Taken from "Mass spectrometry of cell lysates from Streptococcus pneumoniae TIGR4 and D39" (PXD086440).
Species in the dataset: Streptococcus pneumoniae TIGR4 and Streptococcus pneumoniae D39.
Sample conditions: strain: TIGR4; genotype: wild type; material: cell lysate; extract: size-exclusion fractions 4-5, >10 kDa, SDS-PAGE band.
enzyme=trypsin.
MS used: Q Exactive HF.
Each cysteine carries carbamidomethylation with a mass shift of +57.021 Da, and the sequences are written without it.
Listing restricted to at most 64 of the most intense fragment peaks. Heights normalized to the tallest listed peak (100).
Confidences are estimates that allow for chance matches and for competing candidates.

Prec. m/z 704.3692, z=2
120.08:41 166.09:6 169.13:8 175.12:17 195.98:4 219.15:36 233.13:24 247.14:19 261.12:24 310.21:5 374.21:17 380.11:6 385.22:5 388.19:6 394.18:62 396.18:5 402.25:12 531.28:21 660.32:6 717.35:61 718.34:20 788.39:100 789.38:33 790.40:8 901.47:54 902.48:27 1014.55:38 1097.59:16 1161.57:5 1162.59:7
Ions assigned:
175.12	y1
402.25	y3
531.28	y4
660.32	y5
717.35	y6
788.39	y7
901.47	y8
1014.55	y9
247.14	b2
394.18	b3
385.22	y3-NH3
1097.59	y10-CH4SO
219.15	a2
374.21	int M(+15.99)LL
120.08	imm F
Candidates:
1. FVM(+15.99)LLAGEENIR [99%]
Chemical formula: C62H102N16O19S | Matched intensity: 73% | Cleavages seen: 9 of 11 | From protein: Aspartate--tRNA ligase (aspS, Q04I59) | Organism: Streptococcus pneumoniae | Order taken from the database: F1-V2, N10-I11